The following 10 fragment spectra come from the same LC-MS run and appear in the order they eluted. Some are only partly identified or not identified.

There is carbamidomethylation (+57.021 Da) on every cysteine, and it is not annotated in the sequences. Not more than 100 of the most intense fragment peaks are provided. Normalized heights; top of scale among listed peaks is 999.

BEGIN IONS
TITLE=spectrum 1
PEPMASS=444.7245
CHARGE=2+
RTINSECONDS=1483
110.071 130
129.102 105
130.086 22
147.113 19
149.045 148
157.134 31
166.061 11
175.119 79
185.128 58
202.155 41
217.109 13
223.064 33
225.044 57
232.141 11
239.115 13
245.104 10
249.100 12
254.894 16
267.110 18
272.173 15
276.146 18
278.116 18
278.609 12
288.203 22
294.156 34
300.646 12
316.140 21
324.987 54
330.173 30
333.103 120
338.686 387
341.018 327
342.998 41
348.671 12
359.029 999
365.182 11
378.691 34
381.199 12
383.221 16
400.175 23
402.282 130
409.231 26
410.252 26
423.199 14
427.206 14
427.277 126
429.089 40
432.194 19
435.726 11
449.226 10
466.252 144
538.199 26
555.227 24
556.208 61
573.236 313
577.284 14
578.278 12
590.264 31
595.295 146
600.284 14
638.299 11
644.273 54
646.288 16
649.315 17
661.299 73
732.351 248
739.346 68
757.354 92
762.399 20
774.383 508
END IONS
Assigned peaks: [(110.071, "immonium H"), (129.102, "a2"), (175.119, "y1"), (276.146, "b3-18"), (294.156, "b3"), (409.231, "y3"), (423.199, "b4"), (449.226, "y4-17"), (466.252, "y4"), (595.295, "y5"), (732.351, "y6")]
Leading candidate: GVHEGPHR (high)
Elemental formula: C37H57N15O11
Theoretical neutral mass: 887.4362 Da

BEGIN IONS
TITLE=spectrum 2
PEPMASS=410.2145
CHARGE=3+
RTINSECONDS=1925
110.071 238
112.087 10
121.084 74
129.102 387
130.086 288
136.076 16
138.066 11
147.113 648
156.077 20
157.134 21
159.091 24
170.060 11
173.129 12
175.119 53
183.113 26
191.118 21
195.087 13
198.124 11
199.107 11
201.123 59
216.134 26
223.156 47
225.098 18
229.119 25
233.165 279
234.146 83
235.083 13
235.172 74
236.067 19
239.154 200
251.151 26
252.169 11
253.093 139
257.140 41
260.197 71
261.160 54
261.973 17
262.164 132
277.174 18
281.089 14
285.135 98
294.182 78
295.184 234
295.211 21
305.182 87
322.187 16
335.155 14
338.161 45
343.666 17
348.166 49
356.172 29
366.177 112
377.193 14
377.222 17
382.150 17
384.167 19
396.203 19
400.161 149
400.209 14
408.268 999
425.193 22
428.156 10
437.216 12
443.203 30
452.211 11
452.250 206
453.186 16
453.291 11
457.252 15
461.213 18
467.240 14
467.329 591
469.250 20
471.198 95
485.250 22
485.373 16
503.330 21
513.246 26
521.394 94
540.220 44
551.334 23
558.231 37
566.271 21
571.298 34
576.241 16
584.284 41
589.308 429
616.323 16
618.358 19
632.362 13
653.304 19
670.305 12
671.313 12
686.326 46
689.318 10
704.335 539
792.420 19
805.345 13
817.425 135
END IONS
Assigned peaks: [(110.071, "immonium H"), (112.087, "immonium R-17"), (175.119, "y1"), (223.156, "a2"), (251.151, "b2"), (252.169, "y4(2+)"), (322.187, "b3"), (437.216, "b4"), (503.330, "y4"), (618.358, "y5"), (792.420, "y7")]
Leading candidate: HIADSSDSLKR (low)

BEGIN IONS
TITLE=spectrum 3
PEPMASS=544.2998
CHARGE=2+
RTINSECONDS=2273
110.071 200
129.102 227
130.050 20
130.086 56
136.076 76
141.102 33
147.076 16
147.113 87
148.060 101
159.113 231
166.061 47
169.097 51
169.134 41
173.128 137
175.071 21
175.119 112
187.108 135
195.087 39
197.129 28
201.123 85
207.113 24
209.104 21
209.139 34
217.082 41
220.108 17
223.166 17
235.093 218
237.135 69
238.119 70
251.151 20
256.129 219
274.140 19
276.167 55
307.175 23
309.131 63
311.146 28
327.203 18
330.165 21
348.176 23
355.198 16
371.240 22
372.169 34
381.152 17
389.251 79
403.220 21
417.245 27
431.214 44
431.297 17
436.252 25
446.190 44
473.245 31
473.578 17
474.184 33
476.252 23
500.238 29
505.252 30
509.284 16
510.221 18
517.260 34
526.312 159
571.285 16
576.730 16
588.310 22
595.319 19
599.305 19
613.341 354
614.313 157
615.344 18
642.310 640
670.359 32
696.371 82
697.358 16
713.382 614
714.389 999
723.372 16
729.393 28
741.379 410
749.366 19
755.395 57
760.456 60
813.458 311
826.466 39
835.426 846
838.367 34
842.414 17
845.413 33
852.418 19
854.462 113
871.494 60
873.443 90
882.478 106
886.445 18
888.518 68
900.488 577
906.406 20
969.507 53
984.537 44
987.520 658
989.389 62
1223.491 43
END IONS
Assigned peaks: [(110.071, "immonium H"), (147.076, "internal SS-28"), (159.113, "a2"), (169.097, "b2-18"), (173.128, "internal VT-28"), (175.071, "internal SS"), (175.119, "y1"), (187.108, "b2"), (201.123, "internal VT"), (251.151, "internal HL"), (256.129, "b3-18"), (274.140, "b3"), (276.167, "y2"), (307.175, "y5(2+)"), (355.198, "b4-18"), (371.240, "y3-18"), (389.251, "y3"), (509.284, "y4-17"), (526.312, "y4"), (613.341, "y5"), (697.358, "y6-17"), (714.389, "y6"), (813.458, "y7"), (882.478, "y8-18"), (900.488, "y8"), (969.507, "y9-18"), (987.520, "y9")]
Leading candidate: VSSVTSHLTR isolated at M+1 (high)
Elemental formula: C45H79N15O16
Theoretical neutral mass: 1085.5829 Da

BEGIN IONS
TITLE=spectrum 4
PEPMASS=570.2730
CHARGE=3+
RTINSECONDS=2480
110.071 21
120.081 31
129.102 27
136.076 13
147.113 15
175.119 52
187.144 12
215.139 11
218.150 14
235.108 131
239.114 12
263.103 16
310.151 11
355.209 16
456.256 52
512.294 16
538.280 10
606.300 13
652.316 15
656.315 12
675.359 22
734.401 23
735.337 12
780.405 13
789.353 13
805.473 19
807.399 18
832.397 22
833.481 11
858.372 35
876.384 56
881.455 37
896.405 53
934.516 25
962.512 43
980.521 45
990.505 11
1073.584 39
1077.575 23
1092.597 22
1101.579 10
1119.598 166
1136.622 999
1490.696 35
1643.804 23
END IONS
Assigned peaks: [(110.071, "immonium H"), (120.081, "immonium F"), (136.076, "immonium Y"), (175.119, "y1"), (512.294, "b4"), (606.300, "y6-64"), (656.315, "b11-18(2+)"), (675.359, "b5"), (735.337, "y7-64")]
Leading candidate: RINQYPHEFSGGM(ox)R isolated at M+1 (low)

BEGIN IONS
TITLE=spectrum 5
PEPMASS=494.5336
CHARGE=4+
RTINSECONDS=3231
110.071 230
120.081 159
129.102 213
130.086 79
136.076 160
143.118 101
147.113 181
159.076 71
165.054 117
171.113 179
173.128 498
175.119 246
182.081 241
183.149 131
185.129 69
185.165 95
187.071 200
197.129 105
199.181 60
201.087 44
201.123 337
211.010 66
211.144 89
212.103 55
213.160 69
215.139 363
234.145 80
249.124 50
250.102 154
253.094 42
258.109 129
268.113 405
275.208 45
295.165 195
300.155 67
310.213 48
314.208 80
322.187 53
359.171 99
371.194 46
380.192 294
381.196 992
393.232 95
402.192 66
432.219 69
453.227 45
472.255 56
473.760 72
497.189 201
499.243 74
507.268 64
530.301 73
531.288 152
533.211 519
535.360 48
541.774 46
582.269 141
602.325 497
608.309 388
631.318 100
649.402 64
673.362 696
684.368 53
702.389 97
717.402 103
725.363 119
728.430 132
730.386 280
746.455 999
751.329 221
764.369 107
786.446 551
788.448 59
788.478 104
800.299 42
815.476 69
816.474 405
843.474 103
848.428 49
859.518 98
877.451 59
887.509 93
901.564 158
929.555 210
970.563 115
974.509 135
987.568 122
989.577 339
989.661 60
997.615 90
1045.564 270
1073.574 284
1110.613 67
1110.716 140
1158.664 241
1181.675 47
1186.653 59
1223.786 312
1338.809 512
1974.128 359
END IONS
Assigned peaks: [(110.071, "immonium H"), (175.119, "y1"), (402.192, "b3"), (499.243, "b4"), (728.430, "y6"), (751.329, "b6"), (997.615, "y8"), (1223.786, "y10"), (1338.809, "y11")]
Leading candidate: MRNPHDIIIRPIITER isolated at M+1 (medium)

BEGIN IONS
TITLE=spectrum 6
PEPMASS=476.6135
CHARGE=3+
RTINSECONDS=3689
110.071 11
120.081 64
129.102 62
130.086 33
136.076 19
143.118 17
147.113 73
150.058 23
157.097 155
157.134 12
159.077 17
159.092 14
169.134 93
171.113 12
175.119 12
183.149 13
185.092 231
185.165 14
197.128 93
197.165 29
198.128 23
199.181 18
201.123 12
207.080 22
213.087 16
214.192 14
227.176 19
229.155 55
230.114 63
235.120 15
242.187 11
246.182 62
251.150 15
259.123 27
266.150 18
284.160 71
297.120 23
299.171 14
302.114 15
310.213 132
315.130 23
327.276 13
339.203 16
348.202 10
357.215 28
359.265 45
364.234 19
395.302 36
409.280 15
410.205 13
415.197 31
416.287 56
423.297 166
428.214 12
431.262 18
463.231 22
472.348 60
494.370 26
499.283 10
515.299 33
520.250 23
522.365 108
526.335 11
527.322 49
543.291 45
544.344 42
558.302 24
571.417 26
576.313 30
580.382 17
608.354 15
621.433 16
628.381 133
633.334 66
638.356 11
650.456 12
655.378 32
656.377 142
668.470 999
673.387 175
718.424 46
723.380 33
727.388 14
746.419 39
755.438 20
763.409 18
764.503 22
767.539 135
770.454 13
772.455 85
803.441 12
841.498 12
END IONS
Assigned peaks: [(129.102, "y1-18"), (130.086, "y1-17"), (147.113, "y1"), (159.092, "immonium W"), (214.192, "a2"), (229.155, "y2-17"), (242.187, "b2"), (246.182, "y2"), (297.120, "internal EQG-18"), (299.171, "internal QGI"), (315.130, "internal EQG"), (339.203, "b3-18"), (357.215, "b3"), (359.265, "y3"), (415.197, "internal IDW"), (416.287, "y4"), (428.214, "internal EQGI"), (515.299, "a4"), (527.322, "y5-17"), (543.291, "b4"), (544.344, "y5"), (628.381, "a5"), (655.378, "y6-18"), (656.377, "b5"), (673.387, "y6"), (755.438, "b6"), (772.455, "y7")]
Leading candidate: KIDWLVEQGIVK (high)
Elemental formula: C67H110N16O18
Theoretical neutral mass: 1426.8184 Da

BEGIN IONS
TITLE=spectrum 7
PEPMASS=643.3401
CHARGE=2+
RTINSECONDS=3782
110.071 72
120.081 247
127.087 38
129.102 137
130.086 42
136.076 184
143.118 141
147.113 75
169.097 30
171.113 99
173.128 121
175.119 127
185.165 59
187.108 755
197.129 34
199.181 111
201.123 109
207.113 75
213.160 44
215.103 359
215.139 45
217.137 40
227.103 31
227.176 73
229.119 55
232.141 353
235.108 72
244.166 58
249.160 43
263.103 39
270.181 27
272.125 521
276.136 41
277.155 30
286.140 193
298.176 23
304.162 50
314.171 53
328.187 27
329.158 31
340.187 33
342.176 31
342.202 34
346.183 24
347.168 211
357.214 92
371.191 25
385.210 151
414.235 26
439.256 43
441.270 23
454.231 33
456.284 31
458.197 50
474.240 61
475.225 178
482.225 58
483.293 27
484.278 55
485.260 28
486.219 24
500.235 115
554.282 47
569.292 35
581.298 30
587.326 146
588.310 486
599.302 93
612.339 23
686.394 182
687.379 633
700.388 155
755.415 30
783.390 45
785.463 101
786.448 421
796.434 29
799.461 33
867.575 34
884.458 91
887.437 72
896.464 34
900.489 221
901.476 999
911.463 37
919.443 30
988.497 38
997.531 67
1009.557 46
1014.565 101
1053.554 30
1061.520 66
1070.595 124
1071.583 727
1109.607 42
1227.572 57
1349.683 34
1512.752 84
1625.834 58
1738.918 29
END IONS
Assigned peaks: [(143.118, "internal GL-28"), (171.113, "internal GL"), (175.119, "y1"), (185.165, "internal VL-28"), (187.108, "a2"), (201.123, "internal LD-28"), (213.160, "internal VL"), (215.103, "b2"), (229.119, "internal LD"), (232.141, "y2"), (270.181, "internal VGL"), (272.125, "b3"), (286.140, "internal GLD"), (314.171, "internal DVV"), (328.187, "internal LDV"), (329.158, "y3-18"), (347.168, "y3"), (357.214, "a4"), (385.210, "b4"), (458.197, "y4-17"), (475.225, "y4"), (482.225, "b5-18"), (500.235, "b5"), (581.298, "b6-18"), (588.310, "y5"), (599.302, "b6"), (687.379, "y6"), (786.448, "y7"), (901.476, "y8"), (997.531, "y9-17"), (1014.565, "y9"), (1071.583, "y10")]
Leading candidate: DVGLDVVLQN(deam)GR (high)
Elemental formula: C54H92N16O20
Theoretical neutral mass: 1284.6674 Da

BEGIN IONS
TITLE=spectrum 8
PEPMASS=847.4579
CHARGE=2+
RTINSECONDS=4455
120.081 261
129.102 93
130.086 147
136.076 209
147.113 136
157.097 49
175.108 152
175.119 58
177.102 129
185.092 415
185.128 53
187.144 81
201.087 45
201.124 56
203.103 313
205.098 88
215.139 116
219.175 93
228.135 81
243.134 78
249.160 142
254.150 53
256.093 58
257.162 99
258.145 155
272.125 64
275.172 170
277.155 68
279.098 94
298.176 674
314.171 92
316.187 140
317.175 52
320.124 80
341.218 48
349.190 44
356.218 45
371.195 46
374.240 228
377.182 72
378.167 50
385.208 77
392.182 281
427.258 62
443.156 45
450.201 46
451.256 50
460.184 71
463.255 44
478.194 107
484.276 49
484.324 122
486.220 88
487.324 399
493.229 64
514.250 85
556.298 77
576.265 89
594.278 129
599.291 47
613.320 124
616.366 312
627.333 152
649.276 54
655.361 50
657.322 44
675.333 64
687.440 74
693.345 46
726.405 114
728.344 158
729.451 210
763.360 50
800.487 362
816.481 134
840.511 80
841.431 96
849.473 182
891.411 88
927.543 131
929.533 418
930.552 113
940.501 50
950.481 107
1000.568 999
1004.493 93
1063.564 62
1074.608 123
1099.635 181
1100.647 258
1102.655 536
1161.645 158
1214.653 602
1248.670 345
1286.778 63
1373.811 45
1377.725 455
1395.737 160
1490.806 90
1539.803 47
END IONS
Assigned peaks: [(129.102, "y1-18"), (130.086, "y1-17"), (136.076, "immonium Y"), (147.113, "y1"), (175.108, "a2"), (185.092, "b2-18"), (185.128, "internal AI"), (187.144, "internal TL-28"), (201.087, "internal AE"), (203.103, "b2"), (215.139, "internal TL"), (228.135, "internal VQ"), (243.134, "internal IE"), (249.160, "internal LY-28"), (257.162, "y2-18"), (258.145, "y2-17"), (272.125, "internal AEA"), (275.172, "y2"), (277.155, "internal LY"), (279.098, "internal YD"), (298.176, "b3-18"), (314.171, "internal EAI"), (316.187, "b3"), (341.218, "internal LVQ"), (356.218, "internal IEL"), (371.195, "internal VAEA"), (374.240, "y3"), (378.167, "internal YDV"), (385.208, "internal AEAI"), (392.182, "internal LYD"), (427.258, "internal AIEL"), (487.324, "y4"), (493.229, "internal TLYD"), (576.265, "b5-18"), (594.278, "b5"), (616.366, "y5"), (675.333, "b6-18"), (693.345, "b6"), (729.451, "y6"), (800.487, "y7"), (929.533, "y8"), (1000.568, "y9"), (1099.635, "y10"), (1100.647, "y10+i"), (1214.653, "y11"), (1377.725, "y12"), (1490.806, "y13")]
Leading candidate: TTLYDVAEAIELVQK isolated at M+1 (high)
Elemental formula: C76H125N17O26
Theoretical neutral mass: 1691.8982 Da

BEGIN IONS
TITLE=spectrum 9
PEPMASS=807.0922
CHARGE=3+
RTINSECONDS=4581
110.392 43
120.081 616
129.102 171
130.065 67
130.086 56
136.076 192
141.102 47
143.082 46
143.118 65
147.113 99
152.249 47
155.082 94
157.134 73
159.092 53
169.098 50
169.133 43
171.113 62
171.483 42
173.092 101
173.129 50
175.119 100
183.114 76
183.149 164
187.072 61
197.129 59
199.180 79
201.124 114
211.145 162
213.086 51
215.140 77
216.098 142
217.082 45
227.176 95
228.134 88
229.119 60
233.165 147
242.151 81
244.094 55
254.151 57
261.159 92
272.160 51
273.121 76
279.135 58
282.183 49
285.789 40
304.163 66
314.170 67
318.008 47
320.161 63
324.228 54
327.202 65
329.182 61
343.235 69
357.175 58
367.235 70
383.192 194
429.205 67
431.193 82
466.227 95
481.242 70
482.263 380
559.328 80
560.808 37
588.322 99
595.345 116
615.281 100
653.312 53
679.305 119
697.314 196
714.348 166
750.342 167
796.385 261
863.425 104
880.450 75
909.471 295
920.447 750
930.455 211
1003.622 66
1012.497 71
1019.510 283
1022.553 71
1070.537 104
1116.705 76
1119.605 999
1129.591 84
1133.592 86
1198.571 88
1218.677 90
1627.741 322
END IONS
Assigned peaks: [(120.081, "immonium F"), (129.102, "y1-18"), (130.086, "y1-17"), (136.076, "immonium Y"), (147.113, "y1"), (155.082, "b2-18"), (173.092, "b2"), (254.151, "internal PGV"), (261.159, "y2"), (320.161, "b3"), (324.228, "internal PII"), (367.235, "internal IPGV"), (383.192, "internal PGVE"), (481.242, "y4"), (615.281, "internal PGVETM"), (679.305, "y6-18"), (697.314, "y6"), (796.385, "y7"), (909.471, "y8"), (1022.553, "y9"), (1119.605, "y10"), (1218.677, "y11")]
Leading candidate: TAFPGIPGVETMVPIIVSEGYNK (high)
Elemental formula: C111H175N25O33S
Theoretical neutral mass: 2418.2505 Da

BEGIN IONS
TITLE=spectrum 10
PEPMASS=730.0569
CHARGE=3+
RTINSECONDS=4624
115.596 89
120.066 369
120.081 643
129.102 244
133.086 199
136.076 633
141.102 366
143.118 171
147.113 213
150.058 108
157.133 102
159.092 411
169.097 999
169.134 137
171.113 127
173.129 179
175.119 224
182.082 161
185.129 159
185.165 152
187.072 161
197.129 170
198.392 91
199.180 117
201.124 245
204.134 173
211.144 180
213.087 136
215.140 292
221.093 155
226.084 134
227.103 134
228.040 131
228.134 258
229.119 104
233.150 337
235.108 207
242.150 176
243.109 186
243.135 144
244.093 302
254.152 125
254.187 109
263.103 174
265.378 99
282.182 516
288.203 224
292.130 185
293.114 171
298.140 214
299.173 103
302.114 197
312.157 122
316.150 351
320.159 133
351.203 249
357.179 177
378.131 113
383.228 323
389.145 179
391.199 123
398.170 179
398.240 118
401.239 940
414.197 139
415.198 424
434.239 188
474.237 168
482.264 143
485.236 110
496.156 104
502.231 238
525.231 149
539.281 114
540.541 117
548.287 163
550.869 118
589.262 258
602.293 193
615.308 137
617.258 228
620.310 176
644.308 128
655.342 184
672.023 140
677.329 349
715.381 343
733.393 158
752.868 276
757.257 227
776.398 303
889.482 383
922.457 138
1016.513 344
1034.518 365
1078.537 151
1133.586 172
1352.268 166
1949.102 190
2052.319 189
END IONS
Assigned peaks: [(120.066, "y1"), (136.076, "immonium Y"), (215.140, "y2-18"), (221.093, "b2"), (228.134, "internal GVA"), (233.150, "y2"), (242.150, "internal VAA"), (282.182, "internal IPA"), (299.173, "internal AVQ"), (320.159, "b3"), (357.179, "internal NEL"), (383.228, "y4-18"), (391.199, "b4"), (401.239, "y4"), (414.197, "internal NELG"), (485.236, "internal QNEL"), (602.293, "b7-18"), (620.310, "b7"), (715.381, "b8-18"), (733.393, "b8"), (1016.513, "b11-18"), (1034.518, "b11"), (1133.586, "b12")]
Leading candidate: YGVAAGTITEAVQNELGIPALT (fairly high)
Elemental formula: C97H158N24O33
Theoretical neutral mass: 2187.1423 Da

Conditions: Digestion protease: trypsin. Source instrument: Orbitrap Exploris 480.